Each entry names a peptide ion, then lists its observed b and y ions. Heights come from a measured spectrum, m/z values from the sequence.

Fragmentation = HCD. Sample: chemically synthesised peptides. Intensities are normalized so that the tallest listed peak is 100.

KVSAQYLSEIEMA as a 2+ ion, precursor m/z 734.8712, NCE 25
x=221.095 y=91 <y2>,
x=350.138 y=29 <y3>,
x=386.240 y=6 <b4>,
x=463.222 y=8 <y4>,
x=503.764 y=10 <b9++>,
x=514.298 y=26 <b5>,
x=560.306 y=25 <b10++>,
x=624.827 y=75 <b11++>,
x=677.362 y=10 <b6>,
x=690.347 y=56 <b12++>,
x=790.446 y=38 <b7>,
x=877.478 y=14 <b8>,
x=1006.520 y=63 <b9>,
x=1119.604 y=52 <b10>,
x=1248.647 y=100 <b11>

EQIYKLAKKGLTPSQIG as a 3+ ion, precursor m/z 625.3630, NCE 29
x=189.123 y=27 <y2>,
x=258.108 y=15 <b2>,
x=317.182 y=1 <y3>,
x=371.193 y=7 <b3>,
x=501.267 y=4 <y5>,
x=534.256 y=2 <b4>,
x=602.314 y=2 <y6>,
x=636.887 y=2 <b11++>,
x=662.351 y=1 <b5>,
x=670.917 y=1 <y13++>,
x=687.411 y=11 <b12++>,
x=735.938 y=2 <b13++>,
x=752.448 y=3 <y14++>,
x=775.435 y=4 <b6>,
x=779.454 y=16 <b14++>,
x=808.990 y=4 <y15++>,
x=843.483 y=100 <b15++>,
x=846.472 y=3 <b7>,
x=900.515 y=1 <y9>,
x=974.567 y=1 <b8>,
x=1272.767 y=1 <b11>,
x=1373.815 y=1 <b12>

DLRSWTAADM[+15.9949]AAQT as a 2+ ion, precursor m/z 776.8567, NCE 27
x=120.066 y=5 <y1>,
x=229.118 y=2 <b2>,
x=248.124 y=55 <y2>,
x=319.161 y=8 <y3>,
x=385.219 y=16 <b3>,
x=390.198 y=4 <y4>,
x=415.711 y=3 <b7++>,
x=451.230 y=4 <b8++>,
x=472.251 y=6 <b4>,
x=508.743 y=41 <b9++>,
x=537.234 y=3 <y5>,
x=582.261 y=100 <b10++>,
x=617.780 y=61 <b11++>,
x=652.261 y=4 <y6>,
x=653.298 y=19 <b12++>,
x=658.331 y=27 <b5>,
x=717.328 y=5 <b13++>,
x=723.298 y=2 <y7>,
x=759.378 y=34 <b6>,
x=794.335 y=3 <y8>,
x=830.416 y=43 <b7>,
x=895.383 y=2 <y9>,
x=901.453 y=52 <b8>,
x=1016.480 y=45 <b9>,
x=1163.515 y=24 <b10>,
x=1234.552 y=35 <b11>,
x=1305.589 y=80 <b12>,
x=1433.648 y=1 <b13>

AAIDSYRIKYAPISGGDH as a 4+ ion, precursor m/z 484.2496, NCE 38
x=143.081 y=8 <b2>,
x=156.077 y=100 <y1>,
x=271.104 y=10 <y2>,
x=328.125 y=5 <y3>,
x=341.661 y=4 <y7++>,
x=385.147 y=16 <y4>,
x=472.179 y=30 <y5>,
x=585.263 y=6 <y6>,
x=591.319 y=2 <b10++>,
x=626.838 y=1 <b11++>,
x=682.315 y=8 <y7>,
x=753.353 y=1 <y8>,
x=782.399 y=2 <y14++>,
x=839.913 y=1 <y15++>